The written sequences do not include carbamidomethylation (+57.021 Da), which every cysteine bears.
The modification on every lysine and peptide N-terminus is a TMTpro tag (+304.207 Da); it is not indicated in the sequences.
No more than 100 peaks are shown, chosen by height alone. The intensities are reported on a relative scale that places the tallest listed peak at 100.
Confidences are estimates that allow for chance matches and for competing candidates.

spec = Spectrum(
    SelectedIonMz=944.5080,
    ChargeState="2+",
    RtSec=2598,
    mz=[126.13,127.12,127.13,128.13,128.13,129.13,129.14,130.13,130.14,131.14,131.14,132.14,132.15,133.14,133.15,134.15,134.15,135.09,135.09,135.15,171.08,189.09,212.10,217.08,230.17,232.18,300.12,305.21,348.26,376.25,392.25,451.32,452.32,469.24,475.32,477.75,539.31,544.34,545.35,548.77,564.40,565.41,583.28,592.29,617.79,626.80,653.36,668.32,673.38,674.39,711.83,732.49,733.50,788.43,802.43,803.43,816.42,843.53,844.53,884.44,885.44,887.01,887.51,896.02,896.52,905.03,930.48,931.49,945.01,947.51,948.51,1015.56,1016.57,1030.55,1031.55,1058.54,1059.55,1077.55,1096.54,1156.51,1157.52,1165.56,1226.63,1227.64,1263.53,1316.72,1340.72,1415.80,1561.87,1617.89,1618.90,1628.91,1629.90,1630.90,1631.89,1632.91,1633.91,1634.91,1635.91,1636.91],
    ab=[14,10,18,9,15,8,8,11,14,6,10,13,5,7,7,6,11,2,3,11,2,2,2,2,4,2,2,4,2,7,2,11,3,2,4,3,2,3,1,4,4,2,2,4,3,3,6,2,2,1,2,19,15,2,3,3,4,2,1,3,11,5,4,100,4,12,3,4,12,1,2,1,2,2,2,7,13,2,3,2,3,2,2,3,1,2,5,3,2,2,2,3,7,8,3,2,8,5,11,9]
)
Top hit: AVS(+79.97)EEQQPALK - very high
Modifications: phosphorylation on S3
Molecular formula: C67[13C]14H137N16[15N]4O28P
Calculated mass: 1887.0000 Da
Matched intensity: 46%
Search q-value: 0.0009
Protein: ATP-binding cassette sub-family F member 1 (ABCF1, Q8NE71)
Protein positions: 164-174
Organism: Homo sapiens
Precursor neutral mass: 1887.001 Da
Order not shown by the fragments: S3-Q7, P8-A9
Ion assignments: 126.13 reporter ion, 127.12 reporter ion, 127.13 reporter ion, 128.13 reporter ion, 128.13 reporter ion, 129.13 reporter ion, 129.14 reporter ion, 130.13 reporter ion, 130.14 reporter ion, 131.14 reporter ion, 131.14 reporter ion, 132.14 reporter ion, 132.15 reporter ion, 133.14 reporter ion, 133.15 reporter ion, 134.15 reporter ion, 134.15 reporter ion, 135.15 reporter ion, 305.21 whole tag, 348.26 a1, 376.25 b1, 451.32 y1, 452.32 y1 iso1, 475.32 b2, 544.34 b3-H3PO4, 545.35 b3-H3PO4 iso1, 564.40 y2, 565.41 y2 iso1, 673.38 b4-H3PO4, 674.39 b4-H3PO4 iso1, 732.49 y4, 733.50 y4 iso1, 802.43 b5-H3PO4, 843.53 y5-NH3, 844.53 y5-NH3 iso1, 930.48 b6-H3PO4, 1058.54 b7-H3PO4, 1156.51 b7, 1226.63 b9-H3PO4

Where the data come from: Taxon: Homo sapiens. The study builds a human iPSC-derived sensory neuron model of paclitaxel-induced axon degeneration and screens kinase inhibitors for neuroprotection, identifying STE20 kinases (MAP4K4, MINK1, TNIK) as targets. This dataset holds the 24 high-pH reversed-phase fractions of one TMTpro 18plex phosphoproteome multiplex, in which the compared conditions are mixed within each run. Conditions of this sample: run type: fraction series; extract: Fe-NTA phosphopeptide enrichment; fraction: 2. Proteolysis was carried out with trypsin. Instrument = Orbitrap Ascend; fragmentation = HCD.